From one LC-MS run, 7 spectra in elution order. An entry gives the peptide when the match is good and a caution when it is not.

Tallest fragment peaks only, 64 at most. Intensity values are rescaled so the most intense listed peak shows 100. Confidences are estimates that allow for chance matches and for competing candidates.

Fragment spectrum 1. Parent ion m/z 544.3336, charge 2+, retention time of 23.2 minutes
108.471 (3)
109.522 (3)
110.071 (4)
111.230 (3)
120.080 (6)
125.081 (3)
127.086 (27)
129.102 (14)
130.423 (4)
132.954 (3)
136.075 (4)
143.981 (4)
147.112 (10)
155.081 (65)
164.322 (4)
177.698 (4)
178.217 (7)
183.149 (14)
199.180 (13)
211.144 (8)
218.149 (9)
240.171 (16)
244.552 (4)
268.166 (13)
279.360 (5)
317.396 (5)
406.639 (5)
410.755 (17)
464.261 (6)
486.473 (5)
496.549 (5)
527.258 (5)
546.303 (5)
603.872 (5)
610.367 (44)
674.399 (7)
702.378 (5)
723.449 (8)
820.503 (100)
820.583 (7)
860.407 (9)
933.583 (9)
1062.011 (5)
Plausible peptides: {"GPIPLPTHKK": "firm, 99%"}
Interpreted peaks:
108.471 (3) = ?
109.522 (3) = ?
110.071 (4) = immonium H
111.230 (3) = ?
120.080 (6) = ?
125.081 (3) = ?
127.086 (27) = a2
129.102 (14) = y1-H2O
130.423 (4) = ?
132.954 (3) = ?
136.075 (4) = ?
143.981 (4) = ?
147.112 (10) = y1
155.081 (65) = b2
164.322 (4) = ?
177.698 (4) = ?
178.217 (7) = ?
183.149 (14) = int PI-CO
199.180 (13) = ?
211.144 (8) = int PI
218.149 (9) = ?
240.171 (16) = a3
244.552 (4) = ?
268.166 (13) = b3
279.360 (5) = ?
317.396 (5) = ?
406.639 (5) = ?
410.755 (17) = y7++
464.261 (6) = int PTHK
486.473 (5) = ?
496.549 (5) = ?
527.258 (5) = ?
546.303 (5) = int PLPTH
603.872 (5) = ?
610.367 (44) = y5
674.399 (7) = int PLPTHK
702.378 (5) = ?
723.449 (8) = y6
820.503 (100) = y7
820.583 (7) = ?
860.407 (9) = ?
933.583 (9) = y8
1062.011 (5) = ?

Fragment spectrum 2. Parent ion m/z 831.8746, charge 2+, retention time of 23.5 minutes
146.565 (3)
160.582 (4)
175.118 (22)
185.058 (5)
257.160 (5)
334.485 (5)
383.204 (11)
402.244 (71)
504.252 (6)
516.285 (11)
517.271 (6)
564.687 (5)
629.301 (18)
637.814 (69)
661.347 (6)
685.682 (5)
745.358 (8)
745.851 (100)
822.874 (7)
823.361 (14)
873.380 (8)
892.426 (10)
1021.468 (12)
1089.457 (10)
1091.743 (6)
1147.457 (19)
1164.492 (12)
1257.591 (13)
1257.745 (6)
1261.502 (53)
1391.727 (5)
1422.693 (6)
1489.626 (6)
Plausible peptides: {"GDSEPREFNNN(deam)GAVR": "firm, 98%"}
Interpreted peaks:
146.565 (3) = ?
160.582 (4) = ?
175.118 (22) = y1
185.058 (5) = ?
257.160 (5) = y2-NH3
334.485 (5) = ?
383.204 (11) = int EPR
402.244 (71) = y4
504.252 (6) = ?
516.285 (11) = ?
517.271 (6) = y5
564.687 (5) = ?
629.301 (18) = y11-NH3++
637.814 (69) = y11++
661.347 (6) = ?
685.682 (5) = ?
745.358 (8) = y7
745.851 (100) = y13++
822.874 (7) = prec-H2O++
823.361 (14) = prec-NH3++
873.380 (8) = ?
892.426 (10) = y8
1021.468 (12) = y9
1089.457 (10) = ?
1091.743 (6) = ?
1147.457 (19) = ?
1164.492 (12) = ?
1257.591 (13) = y11-NH3
1257.745 (6) = ?
1261.502 (53) = b11
1391.727 (5) = ?
1422.693 (6) = ?
1489.626 (6) = ?

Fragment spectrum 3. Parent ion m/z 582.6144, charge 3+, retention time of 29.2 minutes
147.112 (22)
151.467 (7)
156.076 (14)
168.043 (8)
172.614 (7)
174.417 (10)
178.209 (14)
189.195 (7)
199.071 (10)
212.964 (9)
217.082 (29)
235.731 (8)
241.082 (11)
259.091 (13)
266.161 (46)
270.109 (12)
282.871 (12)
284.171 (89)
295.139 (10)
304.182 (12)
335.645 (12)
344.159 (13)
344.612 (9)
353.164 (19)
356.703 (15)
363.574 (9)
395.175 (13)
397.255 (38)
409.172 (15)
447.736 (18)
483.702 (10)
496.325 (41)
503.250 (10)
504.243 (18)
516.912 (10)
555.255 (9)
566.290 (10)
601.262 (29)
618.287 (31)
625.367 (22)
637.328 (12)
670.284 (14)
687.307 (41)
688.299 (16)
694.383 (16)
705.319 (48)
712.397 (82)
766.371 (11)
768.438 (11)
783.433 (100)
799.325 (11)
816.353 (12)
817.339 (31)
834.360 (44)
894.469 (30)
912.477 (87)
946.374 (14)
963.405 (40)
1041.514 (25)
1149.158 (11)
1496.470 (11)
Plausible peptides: {"(ac)-KEGFNSEEASEVIHK": "good, 90%"}
Interpreted peaks:
147.112 (22) = y1
151.467 (7) = ?
156.076 (14) = ?
168.043 (8) = ?
172.614 (7) = ?
174.417 (10) = ?
178.209 (14) = ?
189.195 (7) = ?
199.071 (10) = int SE-H2O
212.964 (9) = ?
217.082 (29) = int SE
235.731 (8) = ?
241.082 (11) = int EE-H2O
259.091 (13) = int EE
266.161 (46) = y2-H2O
270.109 (12) = ?
282.871 (12) = ?
284.171 (89) = y2
295.139 (10) = ?
304.182 (12) = y5-H2O++
335.645 (12) = ?
344.159 (13) = b6-H2O++
344.612 (9) = ?
353.164 (19) = b6++
356.703 (15) = y6++
363.574 (9) = ?
395.175 (13) = ?
397.255 (38) = y3
409.172 (15) = b7-NH3++
447.736 (18) = y8-H2O++
483.702 (10) = ?
496.325 (41) = y4
503.250 (10) = ?
504.243 (18) = b4
516.912 (10) = ?
555.255 (9) = ?
566.290 (10) = ?
601.262 (29) = b5-NH3
618.287 (31) = b5
625.367 (22) = y5
637.328 (12) = ?
670.284 (14) = ?
687.307 (41) = b6-H2O
688.299 (16) = b6-NH3
694.383 (16) = y6-H2O
705.319 (48) = b6
712.397 (82) = y6
766.371 (11) = ?
768.438 (11) = ?
783.433 (100) = y7
799.325 (11) = ?
816.353 (12) = b7-H2O
817.339 (31) = b7-NH3
834.360 (44) = b7
894.469 (30) = y8-H2O
912.477 (87) = y8
946.374 (14) = b8-NH3
963.405 (40) = b8
1041.514 (25) = y9
1149.158 (11) = ?
1496.470 (11) = ?

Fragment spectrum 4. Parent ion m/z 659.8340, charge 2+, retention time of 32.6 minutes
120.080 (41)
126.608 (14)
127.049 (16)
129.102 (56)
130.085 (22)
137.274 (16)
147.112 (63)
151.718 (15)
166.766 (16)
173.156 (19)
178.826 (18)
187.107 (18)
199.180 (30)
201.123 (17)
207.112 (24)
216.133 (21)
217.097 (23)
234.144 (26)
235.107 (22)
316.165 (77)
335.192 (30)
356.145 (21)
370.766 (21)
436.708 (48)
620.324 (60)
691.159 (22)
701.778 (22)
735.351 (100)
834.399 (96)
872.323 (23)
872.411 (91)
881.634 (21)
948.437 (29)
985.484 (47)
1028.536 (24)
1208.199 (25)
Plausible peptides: {"FSVLHN(deam)GIDTSK": "firm, 99%"}
Interpreted peaks:
120.080 (41) = immonium F
126.608 (14) = ?
127.049 (16) = ?
129.102 (56) = y1-H2O
130.085 (22) = y1-NH3
137.274 (16) = ?
147.112 (63) = y1
151.718 (15) = ?
166.766 (16) = ?
173.156 (19) = ?
178.826 (18) = ?
187.107 (18) = int SV
199.180 (30) = ?
201.123 (17) = ?
207.112 (24) = a2
216.133 (21) = y2-H2O
217.097 (23) = b2-H2O
234.144 (26) = y2
235.107 (22) = b2
316.165 (77) = b3-H2O
335.192 (30) = y3
356.145 (21) = ?
370.766 (21) = ?
436.708 (48) = y8++
620.324 (60) = y6
691.159 (22) = ?
701.778 (22) = ?
735.351 (100) = y7
834.399 (96) = ?
872.323 (23) = ?
872.411 (91) = y8
881.634 (21) = ?
948.437 (29) = ?
985.484 (47) = y9
1028.536 (24) = ?
1208.199 (25) = ?

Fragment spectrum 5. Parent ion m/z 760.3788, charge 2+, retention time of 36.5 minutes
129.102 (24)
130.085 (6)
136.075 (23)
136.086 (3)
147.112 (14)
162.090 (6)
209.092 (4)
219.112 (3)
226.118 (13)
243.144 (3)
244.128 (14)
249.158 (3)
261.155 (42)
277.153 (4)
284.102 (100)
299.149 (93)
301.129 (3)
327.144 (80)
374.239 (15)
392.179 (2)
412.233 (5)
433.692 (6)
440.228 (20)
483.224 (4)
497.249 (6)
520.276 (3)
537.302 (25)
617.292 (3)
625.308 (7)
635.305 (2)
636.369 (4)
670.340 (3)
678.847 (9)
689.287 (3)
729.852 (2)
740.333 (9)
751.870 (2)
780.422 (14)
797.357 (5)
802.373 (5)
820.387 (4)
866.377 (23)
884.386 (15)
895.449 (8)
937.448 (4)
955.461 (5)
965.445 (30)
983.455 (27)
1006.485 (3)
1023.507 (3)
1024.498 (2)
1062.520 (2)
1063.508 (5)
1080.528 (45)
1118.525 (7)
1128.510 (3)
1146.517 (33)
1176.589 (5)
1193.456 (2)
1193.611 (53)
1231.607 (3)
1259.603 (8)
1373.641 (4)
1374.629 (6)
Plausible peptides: {"(+26)-YHLGQDGSVYLNK": "fair, 70%"}
Interpreted peaks:
129.102 (24) = y1-H2O
130.085 (6) = y1-NH3
136.075 (23) = immonium Y
136.086 (3) = ?
147.112 (14) = y1
162.090 (6) = a1
209.092 (4) = ?
219.112 (3) = ?
226.118 (13) = ?
243.144 (3) = y2-H2O
244.128 (14) = y2-NH3
249.158 (3) = int YL-CO
261.155 (42) = y2
277.153 (4) = int YL
284.102 (100) = ?
299.149 (93) = a2
301.129 (3) = ?
327.144 (80) = b2
374.239 (15) = y3
392.179 (2) = ?
412.233 (5) = a3
433.692 (6) = b8-H2O++
440.228 (20) = b3
483.224 (4) = b9-H2O++
497.249 (6) = b4
520.276 (3) = y4-NH3
537.302 (25) = y4
617.292 (3) = ?
625.308 (7) = b5
635.305 (2) = ?
636.369 (4) = y5
670.340 (3) = ?
678.847 (9) = ?
689.287 (3) = ?
729.852 (2) = ?
740.333 (9) = b6
751.870 (2) = prec-NH3++
780.422 (14) = y7
797.357 (5) = b7
802.373 (5) = ?
820.387 (4) = ?
866.377 (23) = b8-H2O
884.386 (15) = b8
895.449 (8) = y8
937.448 (4) = ?
955.461 (5) = a9
965.445 (30) = b9-H2O
983.455 (27) = b9
1006.485 (3) = y9-NH3
1023.507 (3) = y9
1024.498 (2) = ?
1062.520 (2) = y10-H2O
1063.508 (5) = y10-NH3
1080.528 (45) = y10
1118.525 (7) = a10
1128.510 (3) = b10-H2O
1146.517 (33) = b10
1176.589 (5) = y11-NH3
1193.456 (2) = ?
1193.611 (53) = y11
1231.607 (3) = a11
1259.603 (8) = b11
1373.641 (4) = b12
1374.629 (6) = ?

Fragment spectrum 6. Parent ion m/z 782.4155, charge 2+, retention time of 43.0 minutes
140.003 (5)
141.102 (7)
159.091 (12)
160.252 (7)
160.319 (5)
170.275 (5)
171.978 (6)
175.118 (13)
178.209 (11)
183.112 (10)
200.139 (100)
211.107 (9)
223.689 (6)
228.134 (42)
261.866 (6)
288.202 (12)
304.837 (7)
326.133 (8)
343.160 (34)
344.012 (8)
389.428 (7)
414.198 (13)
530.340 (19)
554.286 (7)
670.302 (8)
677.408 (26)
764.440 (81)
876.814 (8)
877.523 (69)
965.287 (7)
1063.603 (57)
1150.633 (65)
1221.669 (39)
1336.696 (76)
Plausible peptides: {"NIDASWLSFGK(cam)LR": "fair, 75%"}
Interpreted peaks:
140.003 (5) = ?
141.102 (7) = ?
159.091 (12) = immonium W
160.252 (7) = ?
160.319 (5) = ?
170.275 (5) = ?
171.978 (6) = ?
175.118 (13) = y1
178.209 (11) = ?
183.112 (10) = ?
200.139 (100) = a2
211.107 (9) = b2-NH3
223.689 (6) = ?
228.134 (42) = b2
261.866 (6) = ?
288.202 (12) = y2
304.837 (7) = ?
326.133 (8) = b3-NH3
343.160 (34) = b3
344.012 (8) = ?
389.428 (7) = ?
414.198 (13) = b4
530.340 (19) = y4
554.286 (7) = ?
670.302 (8) = ?
677.408 (26) = y5
764.440 (81) = y6
876.814 (8) = ?
877.523 (69) = y7
965.287 (7) = ?
1063.603 (57) = y8
1150.633 (65) = y9
1221.669 (39) = y10
1336.696 (76) = y11

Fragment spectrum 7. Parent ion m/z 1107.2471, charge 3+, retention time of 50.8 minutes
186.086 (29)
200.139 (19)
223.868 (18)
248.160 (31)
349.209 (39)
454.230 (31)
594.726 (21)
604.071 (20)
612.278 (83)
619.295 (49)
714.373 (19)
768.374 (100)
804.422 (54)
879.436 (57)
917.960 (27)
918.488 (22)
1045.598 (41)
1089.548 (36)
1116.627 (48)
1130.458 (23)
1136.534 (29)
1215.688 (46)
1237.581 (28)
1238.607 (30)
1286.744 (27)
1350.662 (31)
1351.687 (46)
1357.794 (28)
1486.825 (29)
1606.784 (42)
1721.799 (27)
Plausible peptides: {"(ac)-RYSYPGIEQTLNAANLEAAVAKLGNNAVTTK": "fair, 65%"}
Interpreted peaks:
186.086 (29) = int NA
200.139 (19) = int AK
223.868 (18) = ?
248.160 (31) = y2
349.209 (39) = y3
454.230 (31) = ?
594.726 (21) = ?
604.071 (20) = ?
612.278 (83) = b4
619.295 (49) = b10++
714.373 (19) = ?
768.374 (100) = b13++
804.422 (54) = y8
879.436 (57) = b7
917.960 (27) = ?
918.488 (22) = ?
1045.598 (41) = y10
1089.548 (36) = ?
1116.627 (48) = y11
1130.458 (23) = ?
1136.534 (29) = b9
1215.688 (46) = y12
1237.581 (28) = b10
1238.607 (30) = ?
1286.744 (27) = y13
1350.662 (31) = b11
1351.687 (46) = ?
1357.794 (28) = y14
1486.825 (29) = y15
1606.784 (42) = b14
1721.799 (27) = ?

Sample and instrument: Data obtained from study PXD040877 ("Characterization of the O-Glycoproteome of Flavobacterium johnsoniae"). The sample was sourced from Flavobacterium johnsoniae UW101. The proteins underwent trypsin digestion. Instrument: Orbitrap Fusion Lumos.